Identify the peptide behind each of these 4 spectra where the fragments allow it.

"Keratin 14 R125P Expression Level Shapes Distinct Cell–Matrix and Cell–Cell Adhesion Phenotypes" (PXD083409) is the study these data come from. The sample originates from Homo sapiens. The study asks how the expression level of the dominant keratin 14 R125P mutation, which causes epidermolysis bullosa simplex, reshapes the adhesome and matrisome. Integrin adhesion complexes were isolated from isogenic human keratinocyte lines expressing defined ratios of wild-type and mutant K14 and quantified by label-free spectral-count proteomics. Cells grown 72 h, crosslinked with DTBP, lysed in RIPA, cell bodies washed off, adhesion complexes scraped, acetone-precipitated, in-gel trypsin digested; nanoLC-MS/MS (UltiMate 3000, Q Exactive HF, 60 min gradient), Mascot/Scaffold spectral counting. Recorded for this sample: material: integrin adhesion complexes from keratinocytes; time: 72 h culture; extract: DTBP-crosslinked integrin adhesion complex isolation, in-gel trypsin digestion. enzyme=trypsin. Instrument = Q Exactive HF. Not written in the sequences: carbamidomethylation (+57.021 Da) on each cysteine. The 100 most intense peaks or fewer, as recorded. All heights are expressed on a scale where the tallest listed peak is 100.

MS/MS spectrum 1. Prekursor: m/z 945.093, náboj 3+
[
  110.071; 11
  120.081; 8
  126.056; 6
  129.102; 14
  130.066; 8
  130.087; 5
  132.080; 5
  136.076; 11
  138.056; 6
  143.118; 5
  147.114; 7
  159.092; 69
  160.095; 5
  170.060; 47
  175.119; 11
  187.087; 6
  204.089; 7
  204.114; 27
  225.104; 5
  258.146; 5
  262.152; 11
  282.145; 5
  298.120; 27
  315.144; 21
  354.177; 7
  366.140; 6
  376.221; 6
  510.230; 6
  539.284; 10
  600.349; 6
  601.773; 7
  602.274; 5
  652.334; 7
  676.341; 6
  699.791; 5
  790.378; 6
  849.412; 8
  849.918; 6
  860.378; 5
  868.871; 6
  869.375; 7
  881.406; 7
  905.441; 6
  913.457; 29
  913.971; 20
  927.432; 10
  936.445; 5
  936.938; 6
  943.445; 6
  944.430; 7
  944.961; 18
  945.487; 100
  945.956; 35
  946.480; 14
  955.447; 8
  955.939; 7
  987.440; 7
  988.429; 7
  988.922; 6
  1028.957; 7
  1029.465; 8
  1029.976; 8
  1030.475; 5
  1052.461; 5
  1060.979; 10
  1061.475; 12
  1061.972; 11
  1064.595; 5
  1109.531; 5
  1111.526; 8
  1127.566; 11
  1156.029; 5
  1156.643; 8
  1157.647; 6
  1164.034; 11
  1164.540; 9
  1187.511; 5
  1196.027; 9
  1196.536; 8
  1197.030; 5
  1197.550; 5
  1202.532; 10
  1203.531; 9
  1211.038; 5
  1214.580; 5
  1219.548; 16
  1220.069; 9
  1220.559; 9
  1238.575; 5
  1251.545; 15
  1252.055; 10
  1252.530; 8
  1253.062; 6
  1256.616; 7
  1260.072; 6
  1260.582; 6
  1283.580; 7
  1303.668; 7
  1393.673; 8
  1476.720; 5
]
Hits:
1. WQQGNVFSCSVM[+15.9949]HEALH[+15.9949]NHYTQK (0.70)
2. something unlisted (0.30)
Assignments:
imm. H 110.071
imm. F 120.081
y1-18 129.102
y1-17 130.087
imm. Y 136.076
y1 147.114
imm. W 159.092
imm. W iso1 160.095
y2-17 258.146
b2-17 298.120
b2 315.144
y3 376.221
y4 539.284
y5 676.341
y6 790.378
y7 943.445
y16^2+ 987.440
y17-17^2+ 1052.461
y17^2+ 1060.979
y17^2+ iso1 1061.475
y17^2+ iso2 1061.972
y9-18 1109.531
y9 1127.566
y20-64^2+ 1164.034
y20-64^2+ iso1 1164.540
y20-17^2+ 1187.511
y20^2+ 1196.027
y20^2+ iso1 1196.536
y20^2+ iso2 1197.030
y10-18 1238.575
y21-17^2+ 1251.545
y21-17^2+ iso1 1252.055
y10 1256.616
y21^2+ 1260.072
y21^2+ iso1 1260.582
y11 1393.673

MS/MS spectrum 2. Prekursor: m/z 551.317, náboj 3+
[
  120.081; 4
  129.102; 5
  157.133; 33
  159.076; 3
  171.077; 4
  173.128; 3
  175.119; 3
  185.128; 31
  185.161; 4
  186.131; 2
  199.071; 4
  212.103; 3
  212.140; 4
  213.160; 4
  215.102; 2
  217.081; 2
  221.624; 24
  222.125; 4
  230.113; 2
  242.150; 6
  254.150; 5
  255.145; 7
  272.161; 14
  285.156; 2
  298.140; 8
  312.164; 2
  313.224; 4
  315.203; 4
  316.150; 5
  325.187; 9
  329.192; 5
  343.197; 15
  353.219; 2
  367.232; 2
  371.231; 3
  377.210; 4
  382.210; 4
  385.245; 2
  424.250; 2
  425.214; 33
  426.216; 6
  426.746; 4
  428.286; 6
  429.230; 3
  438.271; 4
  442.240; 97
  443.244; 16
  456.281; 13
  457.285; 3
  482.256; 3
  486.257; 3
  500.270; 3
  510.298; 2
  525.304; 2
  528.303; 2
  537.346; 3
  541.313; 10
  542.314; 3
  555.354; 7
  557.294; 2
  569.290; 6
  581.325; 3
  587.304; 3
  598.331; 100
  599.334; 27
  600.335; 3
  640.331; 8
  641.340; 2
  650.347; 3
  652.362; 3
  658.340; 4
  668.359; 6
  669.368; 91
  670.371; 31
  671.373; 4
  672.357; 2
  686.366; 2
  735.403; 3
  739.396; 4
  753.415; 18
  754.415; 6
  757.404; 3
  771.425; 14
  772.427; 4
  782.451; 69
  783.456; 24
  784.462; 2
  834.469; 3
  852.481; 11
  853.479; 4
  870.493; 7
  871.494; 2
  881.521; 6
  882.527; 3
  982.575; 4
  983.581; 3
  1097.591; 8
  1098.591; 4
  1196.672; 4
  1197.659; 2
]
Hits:
1. LASAIVDTVLAGVP[+15.9949]GPR (0.75)
2. something unlisted (0.25)
Assignments:
a2 157.133
AS internal 159.076
P[+15.9949]G internal 171.077
y1 175.119
b2 185.128
b2 iso1 186.131
DT-18 internal 199.071
ASA-18 internal 212.103
IV internal 213.160
VD internal 215.102
DT internal 217.081
y4^2+ 221.624
y4^2+ iso1 222.125
ASA internal 230.113
LAG internal 242.150
b3-18 254.150
y2-17 255.145
b3 272.161
VDT-18 internal 298.140
y3-17 312.164
a4 315.203
VDT internal 316.150
b4-18 325.187
y3 329.192
b4 343.197
SAIV internal 371.231
TVLA internal 385.245
y4-17 425.214
y4-17 iso1 426.216
a5 428.286
b5-18 438.271
y4 442.240
y4 iso1 443.244
b5 456.281
b5 iso1 457.285
y5 541.313
y5 iso1 542.314
b6 555.354
y6 598.331
y6 iso1 599.334
y6 iso2 600.335
b7-18 652.362
y7 669.368
y7 iso1 670.371
y7 iso2 671.373
b8-18 753.415
b8-18 iso1 754.415
b8 771.425
b8 iso1 772.427
y8 782.451
y8 iso1 783.456
y8 iso2 784.462
b9-18 852.481
b9-18 iso1 853.479
b9 870.493
b9 iso1 871.494
y9 881.521
y9 iso1 882.527
y10 982.575
y10 iso1 983.581
y11 1097.591
y11 iso1 1098.591
y12 1196.672

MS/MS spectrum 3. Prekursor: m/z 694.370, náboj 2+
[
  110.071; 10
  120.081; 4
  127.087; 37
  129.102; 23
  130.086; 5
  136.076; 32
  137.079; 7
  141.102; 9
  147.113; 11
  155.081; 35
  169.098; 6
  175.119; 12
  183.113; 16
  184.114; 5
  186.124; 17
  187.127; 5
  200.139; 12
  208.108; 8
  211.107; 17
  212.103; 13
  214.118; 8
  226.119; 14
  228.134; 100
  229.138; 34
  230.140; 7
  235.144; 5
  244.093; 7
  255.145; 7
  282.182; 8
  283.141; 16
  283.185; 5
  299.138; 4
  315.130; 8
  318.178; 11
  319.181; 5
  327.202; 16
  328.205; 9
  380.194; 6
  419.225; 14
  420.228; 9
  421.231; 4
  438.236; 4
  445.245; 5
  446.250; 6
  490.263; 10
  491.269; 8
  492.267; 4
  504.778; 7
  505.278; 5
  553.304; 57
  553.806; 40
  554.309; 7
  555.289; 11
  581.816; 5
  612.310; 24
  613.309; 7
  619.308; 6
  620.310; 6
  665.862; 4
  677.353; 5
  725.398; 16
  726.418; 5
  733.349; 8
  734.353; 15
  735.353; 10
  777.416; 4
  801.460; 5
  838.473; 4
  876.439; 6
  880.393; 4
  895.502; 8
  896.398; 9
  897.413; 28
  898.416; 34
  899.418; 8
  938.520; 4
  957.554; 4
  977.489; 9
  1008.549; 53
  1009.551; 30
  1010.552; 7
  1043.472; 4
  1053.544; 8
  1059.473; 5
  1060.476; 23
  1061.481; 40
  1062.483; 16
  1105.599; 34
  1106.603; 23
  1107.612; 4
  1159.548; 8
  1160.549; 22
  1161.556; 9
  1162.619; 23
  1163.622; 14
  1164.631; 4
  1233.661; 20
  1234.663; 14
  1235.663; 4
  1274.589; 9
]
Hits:
1. GPAGPP[+15.9949]GLLGP[+15.9949]P[+15.9949]GPR (0.65)
2. GPAGPP[+15.9949]GLLGPP[+15.9949]GP[+15.9949]R (0.10)
3. something unlisted (0.25)
Assignments for the leading candidate:
a2 127.087
b2 155.081
y1 175.119
b3-18 208.108
b3 226.119
y2-17 255.145
b4 283.141
b5 380.194
y10^2+ 504.778
y10^2+ iso1 505.278
y11^2+ 553.304
y11^2+ iso1 553.806
y11^2+ iso2 554.309
y5 555.289
y12^2+ 581.816
y6 612.310
y6 iso1 613.309
y14^2+ 665.862
y7 725.398
y8 838.473
y9 895.502
y10 1008.549
y10 iso1 1009.551
y10 iso2 1010.552
y11 1105.599
y11 iso1 1106.603
y11 iso2 1107.612
y12 1162.619
y12 iso1 1163.622
y12 iso2 1164.631
y13 1233.661
y13 iso1 1234.663
y13 iso2 1235.663

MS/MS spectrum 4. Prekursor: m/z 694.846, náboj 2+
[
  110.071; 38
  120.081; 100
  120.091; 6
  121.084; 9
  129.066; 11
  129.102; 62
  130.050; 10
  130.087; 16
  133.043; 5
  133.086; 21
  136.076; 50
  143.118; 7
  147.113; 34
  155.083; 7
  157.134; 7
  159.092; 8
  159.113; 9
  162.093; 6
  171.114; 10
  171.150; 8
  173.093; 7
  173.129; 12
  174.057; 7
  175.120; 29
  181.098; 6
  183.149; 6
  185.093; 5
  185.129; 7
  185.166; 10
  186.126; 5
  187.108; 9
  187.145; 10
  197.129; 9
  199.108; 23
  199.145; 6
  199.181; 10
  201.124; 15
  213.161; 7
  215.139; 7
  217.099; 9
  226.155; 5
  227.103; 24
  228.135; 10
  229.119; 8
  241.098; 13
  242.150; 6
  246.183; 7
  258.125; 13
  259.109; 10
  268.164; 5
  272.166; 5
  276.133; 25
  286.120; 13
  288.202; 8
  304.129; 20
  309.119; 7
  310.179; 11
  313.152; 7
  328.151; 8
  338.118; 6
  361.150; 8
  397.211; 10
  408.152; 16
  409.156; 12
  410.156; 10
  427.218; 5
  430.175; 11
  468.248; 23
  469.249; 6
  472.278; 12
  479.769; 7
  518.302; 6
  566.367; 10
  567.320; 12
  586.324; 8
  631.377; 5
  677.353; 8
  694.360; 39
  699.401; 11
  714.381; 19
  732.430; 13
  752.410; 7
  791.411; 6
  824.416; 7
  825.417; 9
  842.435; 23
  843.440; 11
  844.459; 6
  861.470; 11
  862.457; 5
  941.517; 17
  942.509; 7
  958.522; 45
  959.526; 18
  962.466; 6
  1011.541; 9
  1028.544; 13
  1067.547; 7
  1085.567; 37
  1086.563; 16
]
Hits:
1. [+42.0106]-NFGSVQFVASYK (0.80)
2. something unlisted (0.20)
Assignments:
imm. F 120.081
imm. F iso1 121.084
a1 129.066
y1-18 129.102
y1-17 130.087
imm. Y 136.076
y1 147.113
a2 276.133
b2-18 286.120
b2 304.129
y2 310.179
b3 361.150
y3 397.211
b4-18 430.175
y4 468.248
y4 iso1 469.249
y5 567.320
y6 714.381
y7-18 824.416
y7-17 825.417
y7 842.435
y7 iso1 843.440
y8 941.517
y9 1028.544
y10-18 1067.547
y10 1085.567
y10 iso1 1086.563